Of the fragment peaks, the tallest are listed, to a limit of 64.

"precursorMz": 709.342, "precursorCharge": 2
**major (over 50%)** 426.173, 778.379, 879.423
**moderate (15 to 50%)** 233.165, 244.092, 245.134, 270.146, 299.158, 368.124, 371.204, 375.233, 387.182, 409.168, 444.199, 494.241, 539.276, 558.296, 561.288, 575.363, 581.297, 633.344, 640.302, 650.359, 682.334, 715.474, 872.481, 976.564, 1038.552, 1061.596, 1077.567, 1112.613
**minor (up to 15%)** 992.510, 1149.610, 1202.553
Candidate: [Gln->pyro-Glu]-QQWITPFTNGDK, good
Chemical formula: C65H92N16O20
Monoisotopic mass: 1416.6674 Da
Share of listed intensity explained: 34%
Cleavages seen: 3 of 11
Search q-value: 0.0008
Protein: Short-chain specific acyl-CoA dehydrogenase, mitochondrial (Acads, Q07417)
Residues: 137-148
Neutral mass: 1416.669 Da
Identified fragments: 426.17 [b3], 640.30 [b5], 778.38 [y7], 879.42 [y8], 992.51 [y9]

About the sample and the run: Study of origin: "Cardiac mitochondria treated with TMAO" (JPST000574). The sample was sourced from Mus musculus. Conditions of this sample: run type: fraction series; material: cardiac mitochondria; extract: SDS-PAGE in-gel tryptic digest. Enzyme: trypsin. Tandem mass spectra were obtained on TripleTOF 5600.